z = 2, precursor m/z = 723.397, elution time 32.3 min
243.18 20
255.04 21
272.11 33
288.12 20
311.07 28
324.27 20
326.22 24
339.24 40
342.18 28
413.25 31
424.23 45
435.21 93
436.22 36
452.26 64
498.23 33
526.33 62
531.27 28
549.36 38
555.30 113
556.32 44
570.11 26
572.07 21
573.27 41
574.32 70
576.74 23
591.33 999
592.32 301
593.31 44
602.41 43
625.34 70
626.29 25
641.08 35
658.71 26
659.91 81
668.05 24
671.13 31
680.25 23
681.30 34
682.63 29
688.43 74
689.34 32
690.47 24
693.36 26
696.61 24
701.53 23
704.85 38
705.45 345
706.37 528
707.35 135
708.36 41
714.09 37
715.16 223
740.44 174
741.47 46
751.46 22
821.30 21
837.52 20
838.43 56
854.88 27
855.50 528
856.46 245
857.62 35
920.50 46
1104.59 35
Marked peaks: 591.33 is y4; 706.37 is y5; 821.30 is y6; 920.50 is y7; 1104.59 is y9; 243.18 is b2; 342.18 is b3; 413.25 is b4; 526.33 is b5; 625.34 is b6; 740.44 is b7; 855.50 is b8; 555.30 is b10++; 574.32 is y4-NH3; 688.43 is y5-H2O; 324.27 is b3-H2O; 837.52 is b8-H2O; 838.43 is b8-NH3; 715.16 is precursor-NH3++; 592.32 is y4 M+1; 626.29 is b6 M+1; 707.35 is y5 M+1; 741.47 is b7 M+1; 856.46 is b8 M+1
Plausible peptides:
1) NKVAIVDDPRYR: 99%
Mods: none
Elemental formula: C63H104N20O19
Monoisotopic mass: 1444.7787 Da
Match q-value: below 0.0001
Neutral mass: 1444.779 Da
Residues the ladder does not order: N1-K2, P9-R10, Y11-R12

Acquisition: The sample was taken from Mus musculus. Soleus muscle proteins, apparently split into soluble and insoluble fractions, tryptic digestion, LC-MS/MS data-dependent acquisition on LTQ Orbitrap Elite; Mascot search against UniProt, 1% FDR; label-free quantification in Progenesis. Sample conditions: strain: C57BL/6J; material: soleus muscle; treatment: hypergravity. Proteins were digested with trypsin. Data acquired on LTQ Orbitrap Elite. Expect fragment mass errors of up to 0.5 m/z.